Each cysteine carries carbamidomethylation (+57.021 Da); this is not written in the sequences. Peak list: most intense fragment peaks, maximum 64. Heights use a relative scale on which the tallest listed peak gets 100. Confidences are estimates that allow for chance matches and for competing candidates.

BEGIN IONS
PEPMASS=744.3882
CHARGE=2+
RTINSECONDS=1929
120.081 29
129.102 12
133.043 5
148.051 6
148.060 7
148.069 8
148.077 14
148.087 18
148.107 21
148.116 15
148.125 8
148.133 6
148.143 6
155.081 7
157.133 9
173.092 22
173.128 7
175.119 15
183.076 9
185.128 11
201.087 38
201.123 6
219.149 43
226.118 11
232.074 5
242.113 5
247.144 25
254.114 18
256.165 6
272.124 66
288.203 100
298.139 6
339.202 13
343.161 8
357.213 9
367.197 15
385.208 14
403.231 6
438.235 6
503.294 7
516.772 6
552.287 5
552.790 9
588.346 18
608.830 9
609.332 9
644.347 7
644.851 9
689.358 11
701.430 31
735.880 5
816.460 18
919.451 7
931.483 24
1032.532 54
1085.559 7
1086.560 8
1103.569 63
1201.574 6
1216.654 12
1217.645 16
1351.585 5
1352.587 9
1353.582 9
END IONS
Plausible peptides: {"EAALATDDLGKDLR": 0.99}
Molecular formula: C62H106N18O24 | Theoretical neutral mass: 1486.7627 Da | Precursor error: -0.6 ppm | Backbone bonds with an ion: 11 of 13 | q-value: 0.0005 | Observed mass: 1486.762 Da
Ion assignments: y1+ at 175.119; y2+ at 288.203; y3+ at 403.231; y5+ at 588.346; y6+ at 701.430; y7+ at 816.460; y8+ at 931.483; y9+ at 1032.532; y9++ at 516.772; y10+ at 1103.569; y10++ at 552.287; y11+ at 1216.654; y11++ at 608.830; y12++ at 644.347; b2+ at 201.087; b3+ at 272.124; b4+ at 385.208; b2-H2O+ at 183.076; b3-H2O+ at 254.114; b4-H2O+ at 367.197; b5-H2O+ at 438.235; a2+ at 173.092; a4+ at 357.213; prec-NH3++ at 735.880; AL-CO internal at 157.133; AL internal at 185.128; AAL internal at 256.165; y11++ 13C at 609.332; y12++ 13C at 644.851
Apparently also in the isolation window: VFVTACTVGDMETEGEGNGKK (3+), giving b2+ at 247.144; y5+ at 503.294; y7+ at 689.358; y9+ at 919.451; y13+ at 1351.585

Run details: The digesting enzyme was trypsin. Acquisition was done on Orbitrap Fusion.